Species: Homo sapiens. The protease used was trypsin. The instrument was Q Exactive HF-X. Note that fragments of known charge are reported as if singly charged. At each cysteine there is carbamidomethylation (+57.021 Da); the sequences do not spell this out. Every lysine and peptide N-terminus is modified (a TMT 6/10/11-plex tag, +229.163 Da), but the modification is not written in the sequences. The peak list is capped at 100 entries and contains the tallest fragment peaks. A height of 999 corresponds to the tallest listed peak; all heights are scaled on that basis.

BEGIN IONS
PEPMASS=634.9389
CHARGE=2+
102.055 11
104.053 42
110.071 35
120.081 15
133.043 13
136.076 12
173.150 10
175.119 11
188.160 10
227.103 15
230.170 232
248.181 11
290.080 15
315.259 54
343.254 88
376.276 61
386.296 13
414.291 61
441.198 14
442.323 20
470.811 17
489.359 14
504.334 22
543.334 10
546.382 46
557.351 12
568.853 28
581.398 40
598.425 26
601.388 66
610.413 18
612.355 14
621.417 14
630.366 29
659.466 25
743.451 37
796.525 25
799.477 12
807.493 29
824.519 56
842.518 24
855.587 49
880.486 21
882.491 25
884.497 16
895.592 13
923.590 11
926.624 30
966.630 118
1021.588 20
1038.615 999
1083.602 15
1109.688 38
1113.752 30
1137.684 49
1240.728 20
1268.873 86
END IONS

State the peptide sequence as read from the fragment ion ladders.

Precursor record: m/z 634.9389 | charge 2+ | neutral mass 1267.863 Da.

Reading from the C-terminal end, the y series starts at water plus a proton (19.018):
y1 376.276: +357.258 = K(+229.16)
y2 489.359: +113.083 = L/I
y3 546.382: +57.023 = G
y4 659.466: +113.084 = L/I
y6 855.587: +196.121 = a gap that fits P + V (order open)
y7 926.624: +71.037 = A
Remainder from the last y ion to MH+: 342.25 = L/I with the terminal +229.16

Take a proton (1.007) as the start and read the b series from the N-terminus:
b1 343.254: +342.247 = L/I with the terminal +229.16
b2 414.291: +71.037 = A
b4 610.413: +196.122 = a gap that fits P + V (order open)

Combined: LA<196.122>LGLK. These steps give only the mass of each gap. L = Leu or Ile.

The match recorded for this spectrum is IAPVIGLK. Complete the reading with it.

PV weighs 196.121, for the gap of 196.122.
The peptide's calculated mass is 1267.863 Da.

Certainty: very strong, 99%
Matched peaks: 376.276 y1, 489.359 y2, 546.382 y3, 659.466 y4, 855.587 y6, 926.624 y7, 343.254 b1, 414.291 b2, 610.413 b4, 315.259 a1, 386.296 a2, 1268.873 prec, 230.170 whole tag